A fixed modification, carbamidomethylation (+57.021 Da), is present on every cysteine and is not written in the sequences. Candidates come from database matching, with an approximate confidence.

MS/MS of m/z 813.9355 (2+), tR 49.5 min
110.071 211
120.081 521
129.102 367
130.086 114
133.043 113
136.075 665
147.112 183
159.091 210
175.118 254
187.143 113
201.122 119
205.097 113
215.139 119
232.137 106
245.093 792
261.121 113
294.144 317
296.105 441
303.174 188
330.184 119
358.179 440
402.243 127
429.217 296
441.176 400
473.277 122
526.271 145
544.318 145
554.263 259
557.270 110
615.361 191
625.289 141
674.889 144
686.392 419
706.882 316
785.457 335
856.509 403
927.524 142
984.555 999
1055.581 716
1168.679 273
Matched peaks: y1 +R 175.118; y2 +G 232.137; y3 +A 303.174; y4 +V 402.243; y5 +A 473.277; y6 +A 544.318; y7 +A 615.361; y8 +A 686.392; y9 +V 785.457; y10 +A 856.509; y11 +A 927.524; y12 +G 984.555; y13 +A 1055.581; y14 +I 1168.679; y16++ +PM[Oxidation] 706.882; b3-H2O 294.144; b4-H2O 441.176; b5-H2O 554.263; b6-H2O 625.289; PM[Oxidation] internal 245.093; PM[Oxidation]I internal 358.179; PM[Oxidation]IA internal 429.217; PM[Oxidation]IAGA internal 557.270
Suggested sequence: [Acetyl]-ATPM[Oxidation]IAGAAVAAAAVAGR, probability 0.99
Elemental formula: C69H119N21O22S
Theoretical neutral mass: 1625.8559 Da
Mass error: +0.3 ppm
Intensity explained: 66%
Backbone bonds with an ion: 15 of 17
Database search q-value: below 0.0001
Neutral mass: 1625.856 Da
Order not shown by the fragments: A1-T2, P3-M4

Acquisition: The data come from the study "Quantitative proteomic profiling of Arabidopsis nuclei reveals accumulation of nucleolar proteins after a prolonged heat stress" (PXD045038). Material from Arabidopsis thaliana was analysed. Experimental condition: strain: Col-0; material: seedling nuclei; time: 15-day-old seedlings; medium: MS medium with 1% sucrose; extract: nuclear protein extract. The proteins underwent trypsin digestion. The mass spectrometer used for acquisition was Q Exactive Plus.